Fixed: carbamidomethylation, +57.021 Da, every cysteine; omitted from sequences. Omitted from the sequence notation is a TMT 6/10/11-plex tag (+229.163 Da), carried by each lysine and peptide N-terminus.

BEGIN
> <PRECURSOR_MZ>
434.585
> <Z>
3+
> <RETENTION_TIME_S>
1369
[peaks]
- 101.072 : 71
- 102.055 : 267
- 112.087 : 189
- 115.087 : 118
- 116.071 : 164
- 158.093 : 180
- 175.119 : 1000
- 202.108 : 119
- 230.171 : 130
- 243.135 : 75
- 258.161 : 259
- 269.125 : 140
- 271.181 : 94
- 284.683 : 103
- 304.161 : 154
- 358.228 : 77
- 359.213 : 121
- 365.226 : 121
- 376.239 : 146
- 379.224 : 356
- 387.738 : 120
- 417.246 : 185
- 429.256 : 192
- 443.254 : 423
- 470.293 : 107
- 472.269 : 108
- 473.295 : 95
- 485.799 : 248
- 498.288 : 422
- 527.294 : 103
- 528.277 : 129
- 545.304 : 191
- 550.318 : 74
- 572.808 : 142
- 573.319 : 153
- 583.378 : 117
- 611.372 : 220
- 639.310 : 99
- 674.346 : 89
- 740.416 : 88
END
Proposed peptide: ERLEQLER (99%)
Bond coverage: 7 of 7
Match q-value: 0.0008
Source protein: Protein enabled homolog (Enah, Q03173)
Position in protein: 236-243
Organism: Mus musculus
Precursor neutral mass: 1300.733 Da
Explained peaks:
175.119  y1
443.254  b5^2
498.288  b2-17
379.224  b4^2
102.055  immonium E
258.161  b2^2
611.372  b3-17
545.304  y4
112.087  immonium R-17
417.246  y3
158.093  y1-17
304.161  y2
230.171  cleaved tag
528.277  y4-17
359.213  b1
472.269  y7^2
527.294  y4-18
674.346  y5
740.416  b4-17
243.135  LE internal
101.072  immonium Q

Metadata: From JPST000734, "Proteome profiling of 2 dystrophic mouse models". Biological source: Mus musculus. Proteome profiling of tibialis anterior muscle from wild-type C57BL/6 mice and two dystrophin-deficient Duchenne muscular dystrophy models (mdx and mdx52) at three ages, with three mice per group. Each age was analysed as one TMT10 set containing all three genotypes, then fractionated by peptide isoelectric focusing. Recorded for this sample: strain: C57BL/6 background; material: tibialis anterior muscle; health: mixed: healthy and Duchenne muscular dystrophy models; time: 16 weeks of age; multiplexed genotypes: wild type, mdx, mdx52 (3 mice each); fraction: IEF fraction 64. For digestion, trypsin was used. Precursors were fragmented using HCD; instrument: Q Exactive.